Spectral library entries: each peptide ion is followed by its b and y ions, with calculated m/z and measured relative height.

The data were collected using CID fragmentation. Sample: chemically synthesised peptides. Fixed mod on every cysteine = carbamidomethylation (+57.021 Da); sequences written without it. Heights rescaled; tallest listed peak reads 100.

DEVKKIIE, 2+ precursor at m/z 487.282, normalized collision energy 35
148.060  12 (y1)
245.077  62 (b2)
261.145  20 (y2)
315.713  3 (y5++)
344.145  9 (b3)
357.213  3 (b6++)
365.247  100 (y6++)
374.229  2 (y3)
413.755  35 (b7++)
429.768  34 (y7++)
472.240  2 (b4)
502.324  19 (y4)
600.335  11 (b5)
630.419  52 (y5)
713.419  33 (b6)
729.487  48 (y6)
826.503  35 (b7)

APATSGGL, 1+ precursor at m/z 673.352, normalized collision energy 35
240.134  12 (b3)
246.145  15 (y3)
333.177  13 (y4)
341.182  53 (b4)
428.214  52 (b5)
434.225  95 (y5)
485.235  47 (b6)
505.262  26 (y6)
542.257  100 (b7)
602.314  63 (y7)

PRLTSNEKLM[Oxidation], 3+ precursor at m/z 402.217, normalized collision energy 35
325.663  25 (y5++)
335.188  25 (b6++)
369.179  25 (y6++)
407.232  25 (y3)
468.293  25 (b4)
536.275  100 (y4)
555.325  25 (b5)
650.318  25 (y5)

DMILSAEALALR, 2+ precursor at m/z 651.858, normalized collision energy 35
247.075  25 (b2)
288.203  37 (y2)
359.240  78 (y3)
360.159  64 (b3)
415.740  3 (y8++)
472.324  39 (y4)
473.243  43 (b4)
528.824  26 (y10++)
543.361  32 (y5)
560.275  29 (b5)
594.344  17 (y11++)
631.312  24 (b6)
672.404  39 (y6)
743.441  37 (y7)
760.355  17 (b7)
830.473  82 (y8)
831.392  64 (b8)
943.557  82 (y9)
944.476  100 (b9)
1015.513  42 (b10)
1056.641  12 (y10)
1128.597  25 (b11)

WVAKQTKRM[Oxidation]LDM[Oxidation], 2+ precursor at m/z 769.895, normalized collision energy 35
613.346  10 (b5)
627.321  10 (y10++)
629.858  15 (b10++)
687.372  100 (b11++)
697.301  10 (y5)
926.443  5 (y7)
998.589  5 (b8)
1054.502  10 (y8)

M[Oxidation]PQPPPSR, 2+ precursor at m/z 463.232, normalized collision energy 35
228.632  8 (y4++)
245.095  19 (b2)
262.151  2 (y2)
277.158  14 (y5++)
341.188  4 (y6++)
359.204  11 (y3)
373.154  40 (b3)
389.714  4 (y7++)
456.257  15 (y4)
553.309  100 (y5)
664.312  4 (b6)
681.368  10 (y6)
778.421  3 (y7)

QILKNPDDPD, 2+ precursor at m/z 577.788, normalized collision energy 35
231.098  100 (y2)
242.150  20 (b2)
346.124  13 (y3)
457.217  7 (y8++)
511.269  20 (b9++)
558.204  60 (y5)
672.247  60 (y6)
800.342  33 (y7)
913.426  33 (y8)
924.479  40 (b8)

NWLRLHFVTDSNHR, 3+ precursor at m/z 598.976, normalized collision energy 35
175.119  4 (y1)
257.130  3 (y4++)
285.661  2 (b4++)
301.130  6 (b2)
312.178  4 (y2)
314.644  1 (y5++)
342.203  1 (b5++)
365.167  4 (y6++)
410.732  50 (b6++)
414.214  9 (b3)
426.221  6 (y3)
484.267  100 (b7++)
488.236  23 (y8++)
513.253  37 (y4)
533.801  72 (b8++)
556.765  9 (y9++)
570.315  10 (b4)
584.325  26 (b9++)
613.307  4 (y10++)
628.280  25 (y5)
641.838  33 (b10++)
683.399  16 (b5)
685.354  4 (b11++)
691.358  16 (y11++)
729.327  97 (y6)
742.376  5 (b12++)
747.900  65 (y12++)
810.905  11 (b13++)
820.458  35 (b6)
828.396  46 (y7)
840.940  5 (y13++)
967.526  7 (b7)
975.464  17 (y8)
1066.594  3 (b8)

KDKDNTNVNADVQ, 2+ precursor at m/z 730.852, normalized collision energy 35
244.129  3 (b2)
246.145  4 (y2)
372.224  6 (b3)
432.209  1 (y4)
458.230  2 (b8++)
487.251  8 (b4)
515.252  5 (b9++)
546.252  5 (y5)
550.770  9 (b10++)
601.294  10 (b5)
608.284  100 (b11++)
645.320  4 (y6)
657.818  93 (b12++)
666.805  19 (y12++)
702.342  9 (b6)
759.363  1 (y7)
816.385  13 (b7)
860.411  2 (y8)
915.453  43 (b8)
974.454  5 (y9)
1029.496  14 (b9)
1089.481  1 (y10)
1100.533  15 (b10)
1215.560  23 (b11)
1217.576  7 (y11)
1314.628  8 (b12)
1332.603  8 (y12)